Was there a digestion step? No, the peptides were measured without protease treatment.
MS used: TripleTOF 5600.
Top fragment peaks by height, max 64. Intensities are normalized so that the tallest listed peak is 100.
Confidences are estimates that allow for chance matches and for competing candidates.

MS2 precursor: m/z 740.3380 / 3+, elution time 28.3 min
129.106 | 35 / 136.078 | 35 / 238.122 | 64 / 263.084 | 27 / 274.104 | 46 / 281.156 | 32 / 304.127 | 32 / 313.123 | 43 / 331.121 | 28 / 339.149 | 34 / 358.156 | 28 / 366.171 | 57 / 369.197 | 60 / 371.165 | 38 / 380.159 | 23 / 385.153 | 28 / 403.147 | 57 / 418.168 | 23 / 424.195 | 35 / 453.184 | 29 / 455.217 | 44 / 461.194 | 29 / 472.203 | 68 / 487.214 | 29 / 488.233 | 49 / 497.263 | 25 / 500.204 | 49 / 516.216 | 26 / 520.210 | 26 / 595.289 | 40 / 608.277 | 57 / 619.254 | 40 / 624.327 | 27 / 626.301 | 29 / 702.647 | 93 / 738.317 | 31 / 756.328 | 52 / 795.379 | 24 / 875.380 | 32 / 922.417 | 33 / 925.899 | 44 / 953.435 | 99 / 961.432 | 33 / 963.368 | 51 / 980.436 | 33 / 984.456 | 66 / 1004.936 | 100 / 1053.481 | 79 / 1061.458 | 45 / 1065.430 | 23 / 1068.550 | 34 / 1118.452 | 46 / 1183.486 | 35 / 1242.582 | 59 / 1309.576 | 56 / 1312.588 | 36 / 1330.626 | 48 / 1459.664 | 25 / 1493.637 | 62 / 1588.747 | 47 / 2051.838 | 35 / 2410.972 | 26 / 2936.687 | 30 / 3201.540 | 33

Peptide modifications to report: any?
No modifications to list.

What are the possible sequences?
LPSADEIYDCKVEHWGLDE (almost certain)

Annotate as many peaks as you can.
y17++ = 1004.94 | y18+++ = 702.65 | y8+ = 984.46 | y12+ = 1493.64 | internal SADE = 403.15 | y10++ = 608.28 | y6+ = 756.33 | internal SAD = 274.10 | y15++ = 925.90 | y11-H2O+ = 1312.59 | imm. Y = 136.08 | y16++ = 961.43 | b16++ = 922.42 | y6-H2O+ = 738.32 | y3-H2O+ = 358.16 | y2+ = 263.08